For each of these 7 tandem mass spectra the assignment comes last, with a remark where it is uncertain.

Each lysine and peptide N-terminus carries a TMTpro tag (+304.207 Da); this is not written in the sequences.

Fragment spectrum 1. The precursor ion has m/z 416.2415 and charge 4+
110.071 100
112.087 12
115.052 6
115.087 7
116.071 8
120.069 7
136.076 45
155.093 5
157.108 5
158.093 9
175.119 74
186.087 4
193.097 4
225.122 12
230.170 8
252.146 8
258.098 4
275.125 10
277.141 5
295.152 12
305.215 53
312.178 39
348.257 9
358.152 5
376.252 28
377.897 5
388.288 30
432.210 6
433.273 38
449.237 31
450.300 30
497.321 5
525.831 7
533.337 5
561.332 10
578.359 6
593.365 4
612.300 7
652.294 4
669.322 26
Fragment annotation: 175.119 -> y1, 312.178 -> y2, 449.237 -> y3, 225.122 -> y3²⁺, 612.300 -> y4, 669.322 -> y5, 376.252 -> b1, 433.273 -> b2, 561.332 -> b3, 497.321 -> b4²⁺, 525.831 -> b5²⁺, 157.108 -> y1-H2O, 158.093 -> y1-NH3, 295.152 -> y2-NH3, 432.210 -> y3-NH3, 652.294 -> y5-NH3, 348.257 -> a1, 533.337 -> a3, 186.087 -> internal-GQ, 275.125 -> internal-HH, 358.152 -> internal-GYH, 110.071 -> imm(H), 112.087 -> imm(R-NH3), 136.076 -> imm(Y), 305.215 -> whole tag
Shortlist:
1) AGQKGYHHR	0.99

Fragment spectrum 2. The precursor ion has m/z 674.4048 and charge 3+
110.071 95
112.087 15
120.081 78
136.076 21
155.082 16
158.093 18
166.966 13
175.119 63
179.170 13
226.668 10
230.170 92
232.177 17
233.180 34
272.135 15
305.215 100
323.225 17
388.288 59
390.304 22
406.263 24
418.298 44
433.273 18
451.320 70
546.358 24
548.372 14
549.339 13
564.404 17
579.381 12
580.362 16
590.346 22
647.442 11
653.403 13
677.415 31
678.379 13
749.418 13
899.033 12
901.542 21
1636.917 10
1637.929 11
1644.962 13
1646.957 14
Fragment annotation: 451.320 -> y1, 564.404 -> y2, 418.298 -> b1, 549.339 -> b2, 678.379 -> b3, 749.418 -> b4, 390.304 -> a1, 305.215 -> whole tag
Shortlist:
1) IMEAM[Oxidation]EKLK	0.99

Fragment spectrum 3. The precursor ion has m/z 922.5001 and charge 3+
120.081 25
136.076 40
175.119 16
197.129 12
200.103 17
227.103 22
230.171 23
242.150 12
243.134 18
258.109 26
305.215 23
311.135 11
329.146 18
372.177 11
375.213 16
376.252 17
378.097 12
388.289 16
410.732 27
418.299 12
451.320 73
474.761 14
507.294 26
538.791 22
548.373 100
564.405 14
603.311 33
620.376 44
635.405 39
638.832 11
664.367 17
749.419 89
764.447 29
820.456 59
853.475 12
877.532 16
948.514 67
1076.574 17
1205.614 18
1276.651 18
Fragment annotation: 451.320 -> y1, 548.373 -> y2, 635.405 -> y3, 764.447 -> y4, 877.532 -> y5, 376.252 -> b1, 507.294 -> b2, 620.376 -> b3, 749.419 -> b4, 820.456 -> b5, 948.514 -> b6, 1076.574 -> b7, 1205.614 -> b8, 1276.651 -> b9, 200.103 -> internal-AQ, 242.150 -> internal-LQ, 243.134 -> internal-LE, 258.109 -> internal-QE, 311.135 -> internal-EAQ-H2O, 329.146 -> internal-EAQ, 372.177 -> internal-LEE, 305.215 -> whole tag
Shortlist:
1) AMLEAQQEALEELQLESPK	0.99

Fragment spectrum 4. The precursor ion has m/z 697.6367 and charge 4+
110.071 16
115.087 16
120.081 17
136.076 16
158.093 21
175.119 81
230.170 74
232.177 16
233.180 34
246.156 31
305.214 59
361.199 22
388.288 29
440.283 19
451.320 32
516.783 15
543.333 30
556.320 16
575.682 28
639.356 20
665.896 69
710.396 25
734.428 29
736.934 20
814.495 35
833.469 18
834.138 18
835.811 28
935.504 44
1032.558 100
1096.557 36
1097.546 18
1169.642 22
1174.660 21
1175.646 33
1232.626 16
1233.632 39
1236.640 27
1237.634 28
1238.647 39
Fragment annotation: 175.119 -> y1, 814.495 -> b6²⁺, 543.333 -> b6³⁺, 575.682 -> b7³⁺, 158.093 -> y1-NH3, 556.320 -> y5-CH4SO, 1096.557 -> y10-CH4SO, 305.214 -> whole tag
Shortlist:
1) KEEKAEPPQAM[Oxidation]NALM[Oxidation]R	0.60

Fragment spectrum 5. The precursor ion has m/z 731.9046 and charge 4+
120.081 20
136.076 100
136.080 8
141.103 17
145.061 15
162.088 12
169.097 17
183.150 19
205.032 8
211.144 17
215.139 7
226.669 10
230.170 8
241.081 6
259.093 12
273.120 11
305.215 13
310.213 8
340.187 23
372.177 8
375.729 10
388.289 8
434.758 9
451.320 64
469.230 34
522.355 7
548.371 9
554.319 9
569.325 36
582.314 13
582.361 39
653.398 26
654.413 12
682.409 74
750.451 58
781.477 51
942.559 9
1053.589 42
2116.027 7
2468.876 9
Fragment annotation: 451.320 -> y1, 582.361 -> y2, 653.398 -> y3, 750.451 -> y4, 375.729 -> y4²⁺, 569.325 -> b2, 682.409 -> b3, 781.477 -> b4, 1053.589 -> b7, 654.413 -> a3, 141.103 -> internal-PA-CO, 145.061 -> internal-SG, 169.097 -> internal-PA, 183.150 -> internal-PL-CO, 211.144 -> internal-PL, 215.139 -> internal-IT, 241.081 -> internal-EE-H2O, 259.093 -> internal-EE, 273.120 -> internal-SGQ, 340.187 -> internal-PLE, 372.177 -> internal-LEE, 469.230 -> internal-PLEE, 582.314 -> internal-PLEEI, 136.076 -> imm(Y), 305.215 -> whole tag
Shortlist:
1) TYLVSGQPLEEIITYYPAMK	0.90

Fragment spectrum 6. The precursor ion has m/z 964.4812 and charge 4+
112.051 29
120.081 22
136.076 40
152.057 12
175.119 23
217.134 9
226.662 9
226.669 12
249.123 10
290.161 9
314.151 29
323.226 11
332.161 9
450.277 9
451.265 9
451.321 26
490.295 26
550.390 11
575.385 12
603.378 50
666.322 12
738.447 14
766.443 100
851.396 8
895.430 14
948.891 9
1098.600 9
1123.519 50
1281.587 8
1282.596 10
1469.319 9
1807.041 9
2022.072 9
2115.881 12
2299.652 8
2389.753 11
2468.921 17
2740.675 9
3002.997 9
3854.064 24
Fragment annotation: 175.119 -> y1, 666.322 -> y5, 895.430 -> y7, 1123.519 -> y9, 1281.587 -> y11, 490.295 -> b2, 603.378 -> b3, 766.443 -> b4, 575.385 -> a3, 738.447 -> a4, 249.123 -> internal-TF, 314.151 -> internal-PFS-H2O, 332.161 -> internal-PFS, 120.081 -> imm(F), 136.076 -> imm(Y), 1282.596 -> y11+i
Shortlist:
1) GQLYPFSLSSDVQVATFTLTNSAPMTQSFQER	0.90

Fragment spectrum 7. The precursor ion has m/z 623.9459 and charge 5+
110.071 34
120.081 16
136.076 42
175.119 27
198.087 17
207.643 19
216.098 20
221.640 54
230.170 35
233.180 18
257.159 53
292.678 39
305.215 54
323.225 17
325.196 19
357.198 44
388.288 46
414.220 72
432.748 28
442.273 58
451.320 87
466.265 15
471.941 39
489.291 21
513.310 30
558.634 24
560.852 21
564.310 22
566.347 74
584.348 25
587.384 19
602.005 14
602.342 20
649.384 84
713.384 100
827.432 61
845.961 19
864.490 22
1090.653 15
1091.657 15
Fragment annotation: 451.320 -> y1, 566.347 -> y2, 442.273 -> b1, 221.640 -> b1²⁺, 513.310 -> b2, 257.159 -> b2²⁺, 584.348 -> b3, 292.678 -> b3²⁺, 713.384 -> b4, 357.198 -> b4²⁺, 827.432 -> b5, 414.220 -> b5²⁺, 471.941 -> b8³⁺, 845.961 -> b10²⁺, 564.310 -> b10³⁺, 602.005 -> b11³⁺, 649.384 -> y3-CH4SO, 198.087 -> internal-TN-H2O, 216.098 -> internal-TN, 587.384 -> internal-PGK, 864.490 -> internal-PGKYN, 110.071 -> imm(H), 136.076 -> imm(Y), 305.215 -> whole tag, 602.342 -> b11³⁺+i
Shortlist:
1) HAAENPGKYNILGTNTIM[Oxidation]DK	0.98

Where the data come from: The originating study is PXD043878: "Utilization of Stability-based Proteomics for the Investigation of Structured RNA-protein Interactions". The sample was taken from Homo sapiens. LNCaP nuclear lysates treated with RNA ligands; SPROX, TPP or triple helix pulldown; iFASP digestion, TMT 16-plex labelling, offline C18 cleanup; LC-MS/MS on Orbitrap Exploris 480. Experimental condition: strain: LNCaP; material: nuclear lysate. Digestion was done with trypsin. Fragmentation: HCD; instrument: Orbitrap Exploris 480.